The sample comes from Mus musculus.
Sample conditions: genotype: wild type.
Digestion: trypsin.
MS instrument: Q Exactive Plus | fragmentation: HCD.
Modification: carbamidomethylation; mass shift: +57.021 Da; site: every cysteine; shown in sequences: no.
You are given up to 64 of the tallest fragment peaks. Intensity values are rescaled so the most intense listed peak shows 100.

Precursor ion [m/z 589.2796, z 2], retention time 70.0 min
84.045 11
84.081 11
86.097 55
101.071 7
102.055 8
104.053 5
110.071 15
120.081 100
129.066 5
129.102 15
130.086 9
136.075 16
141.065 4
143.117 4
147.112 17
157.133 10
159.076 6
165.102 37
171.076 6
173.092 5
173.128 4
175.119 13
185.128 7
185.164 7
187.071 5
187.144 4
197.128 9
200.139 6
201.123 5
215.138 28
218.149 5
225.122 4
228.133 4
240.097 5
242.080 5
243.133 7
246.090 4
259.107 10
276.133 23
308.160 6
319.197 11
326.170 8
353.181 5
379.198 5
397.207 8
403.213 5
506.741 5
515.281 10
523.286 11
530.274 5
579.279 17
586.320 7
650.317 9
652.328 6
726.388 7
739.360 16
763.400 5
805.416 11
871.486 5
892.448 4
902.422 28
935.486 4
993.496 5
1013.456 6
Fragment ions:
* 147.112 = y1 +K
* 218.149 = y2 +A
* 319.197 = y3 +T
* 523.286 = y5 +GF
* 652.328 = y6 +E
* 739.360 = y7 +S
* 902.422 = y8 +Y
* 276.133 = b2 +FQ
* 129.102 = y1-H2O
* 130.086 = y1-NH3
* 200.139 = y2-H2O
* 201.123 = y2-NH3
* 506.741 = y9-H2O^2
* 259.107 = b2-NH3
* 84.045 = imm E-H2O
* 84.081 = imm K-NH3
* 101.071 = imm Q
* 102.055 = imm E
* 120.081 = imm F
* 136.075 = imm Y
Proposed sequence: FQYSEGFTAK
Conf.: high, 99%
Elemental formula: C55H76N12O17
Mass error: -0.4 ppm
Cleavages seen: 7 of 9
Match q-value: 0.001
From protein: Protein piccolo (Pclo, Q9QYX7)
Measured neutral mass: 1176.545 Da
Termini: one end was not made by the enzyme
Order not fixed by the main ion series: F1-Q2, G6-F7